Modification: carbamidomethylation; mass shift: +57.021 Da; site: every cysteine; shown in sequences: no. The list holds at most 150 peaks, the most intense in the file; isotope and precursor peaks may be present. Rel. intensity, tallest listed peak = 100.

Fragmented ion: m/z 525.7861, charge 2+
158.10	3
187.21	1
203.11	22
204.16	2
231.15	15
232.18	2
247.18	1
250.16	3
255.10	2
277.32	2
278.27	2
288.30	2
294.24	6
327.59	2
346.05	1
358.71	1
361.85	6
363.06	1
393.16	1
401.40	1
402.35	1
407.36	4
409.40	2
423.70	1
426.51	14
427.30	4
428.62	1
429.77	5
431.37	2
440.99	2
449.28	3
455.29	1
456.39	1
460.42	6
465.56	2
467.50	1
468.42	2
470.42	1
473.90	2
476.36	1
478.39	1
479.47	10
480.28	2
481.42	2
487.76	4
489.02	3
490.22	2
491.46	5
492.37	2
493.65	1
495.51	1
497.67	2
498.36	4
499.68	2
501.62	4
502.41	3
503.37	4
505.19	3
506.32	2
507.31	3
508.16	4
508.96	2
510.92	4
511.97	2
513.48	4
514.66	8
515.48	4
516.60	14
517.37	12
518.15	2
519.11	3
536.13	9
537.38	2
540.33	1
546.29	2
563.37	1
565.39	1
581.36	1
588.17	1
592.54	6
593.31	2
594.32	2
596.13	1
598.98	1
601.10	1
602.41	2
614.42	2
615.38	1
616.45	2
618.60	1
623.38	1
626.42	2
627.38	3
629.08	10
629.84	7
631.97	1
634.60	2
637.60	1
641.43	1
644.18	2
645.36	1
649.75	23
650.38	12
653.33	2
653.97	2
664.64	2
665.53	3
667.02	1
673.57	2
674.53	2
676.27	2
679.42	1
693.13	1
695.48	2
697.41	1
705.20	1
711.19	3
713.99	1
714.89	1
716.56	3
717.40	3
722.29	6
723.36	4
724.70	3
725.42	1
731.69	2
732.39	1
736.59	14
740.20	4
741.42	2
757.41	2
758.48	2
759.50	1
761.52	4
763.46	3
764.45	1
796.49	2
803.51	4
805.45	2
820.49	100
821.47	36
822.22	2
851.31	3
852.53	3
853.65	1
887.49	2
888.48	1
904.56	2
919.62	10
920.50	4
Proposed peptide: MVGNLEIFK (99%)
Modifications: none | Molecular formula: C48H79N11O13S | Monoisotopic mass: 1049.5580 Da | Share of listed intensity explained: 37% | Backbone bonds with an ion: 6 of 8 | Precursor neutral mass: 1049.558 Da
Ions assigned:
a2 203.11
b2 231.15
y2 294.24
y3 407.36
b5-NH3 498.36
parent-H2O++ 516.60
b6-NH3 627.38
b7 757.41
y6 763.46
y6 13C 764.45
y7-NH3 803.51
y7 820.49
y7 13C 821.47
b8 904.56
y8 919.62
y8 13C 920.50

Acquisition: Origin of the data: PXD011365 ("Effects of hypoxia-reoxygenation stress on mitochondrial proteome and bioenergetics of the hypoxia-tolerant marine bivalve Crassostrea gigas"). Species of origin: Magallana gigas. The sample: material: gill mitochondria; extract: phosphoprotein-enriched mitochondrial proteins. Enzymatic digestion was performed using trypsin. Fragmentation technique: CID. Expect fragment mass errors of up to 0.5 m/z.